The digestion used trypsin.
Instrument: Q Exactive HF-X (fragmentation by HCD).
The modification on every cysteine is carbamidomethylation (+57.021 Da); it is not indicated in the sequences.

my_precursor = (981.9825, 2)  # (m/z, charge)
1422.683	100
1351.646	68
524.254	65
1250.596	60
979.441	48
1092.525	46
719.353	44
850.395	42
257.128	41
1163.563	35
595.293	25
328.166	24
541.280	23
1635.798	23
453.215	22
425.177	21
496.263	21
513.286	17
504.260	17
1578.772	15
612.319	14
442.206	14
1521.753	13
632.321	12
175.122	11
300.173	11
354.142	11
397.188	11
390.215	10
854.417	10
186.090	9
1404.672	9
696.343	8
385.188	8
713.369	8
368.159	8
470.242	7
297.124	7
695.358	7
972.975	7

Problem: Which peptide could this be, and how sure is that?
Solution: AANAGGVATSALEMSQNSQR (secure)

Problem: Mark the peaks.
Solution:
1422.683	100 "y13"
1351.646	68 "y12"
524.254	65 "b7-NH3"
1250.596	60 "y11"
979.441	48 "y8"
1092.525	46 "y9"
719.353	44 "y6"
850.395	42 "y7"
257.128	41 "b3"
1163.563	35 "y10"
595.293	25 "b8-NH3"
328.166	24 "b4"
541.280	23 "b7"
1635.798	23 "y16"
453.215	22 "unknown"
425.177	21 "unknown"
496.263	21 "unknown"
513.286	17 "a7"
504.260	17 "y4"
1578.772	15 "y15"
612.319	14 "b8"
442.206	14 "b6"
1521.753	13 "y14"
632.321	12 "y5"
175.122	11 "y1"
300.173	11 "a4"
354.142	11 "unknown"
397.188	11 "unknown"
390.215	10 "y3"
854.417	10 "b11-NH3"
186.090	9 "int. AN"
1404.672	9 "y13-H2O"
696.343	8 "b9-NH3"
385.188	8 "b5"
713.369	8 "b9"
368.159	8 "b5-NH3"
470.242	7 "unknown"
297.124	7 "unknown"
695.358	7 "b9-H2O"
972.975	7 "precursor-H2O++"

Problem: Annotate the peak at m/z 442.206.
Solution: m/z 442.206 represents b6, namely the first 6 residues (AANAGG), charge 1+.